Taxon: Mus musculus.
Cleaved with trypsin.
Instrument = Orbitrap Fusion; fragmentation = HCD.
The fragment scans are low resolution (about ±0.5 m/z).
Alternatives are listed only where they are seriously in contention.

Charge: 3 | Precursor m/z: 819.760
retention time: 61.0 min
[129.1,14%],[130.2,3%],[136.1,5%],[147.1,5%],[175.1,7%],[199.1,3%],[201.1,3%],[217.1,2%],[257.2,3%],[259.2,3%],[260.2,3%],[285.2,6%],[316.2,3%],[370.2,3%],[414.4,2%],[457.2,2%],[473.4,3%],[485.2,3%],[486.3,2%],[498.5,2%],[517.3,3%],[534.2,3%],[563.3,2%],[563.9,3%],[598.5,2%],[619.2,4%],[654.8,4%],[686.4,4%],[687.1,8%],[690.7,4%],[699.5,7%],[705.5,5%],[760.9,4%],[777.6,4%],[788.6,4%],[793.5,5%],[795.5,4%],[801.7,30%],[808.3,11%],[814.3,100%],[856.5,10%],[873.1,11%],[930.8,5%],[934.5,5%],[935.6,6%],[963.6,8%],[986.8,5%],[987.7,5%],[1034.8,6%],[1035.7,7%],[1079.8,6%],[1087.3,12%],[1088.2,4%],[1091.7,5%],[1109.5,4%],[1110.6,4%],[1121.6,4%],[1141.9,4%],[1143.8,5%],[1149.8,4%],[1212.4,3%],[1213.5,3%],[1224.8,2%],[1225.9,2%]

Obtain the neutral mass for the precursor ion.
In daltons, 2456.258, from (m/z − 1.00728) × 3.

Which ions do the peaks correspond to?
175.1  y1
705.5  y7
963.6  y9
801.7  y14++
1087.3  y19++
285.2  b2
485.2  b4
598.5  b5
856.5  b7
1091.7  b19++
259.2  y2-NH3

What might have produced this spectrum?
QRAELEELRQQLEESSAALTR
Estimated probability: 0.99

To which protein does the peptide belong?
Centrosomal protein of 131 kDa (Cep131, Q62036), residues 791 to 811.

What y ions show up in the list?
y1, y7, y9, y14 and y19.

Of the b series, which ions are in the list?
b2, b4, b5, b7 and b19.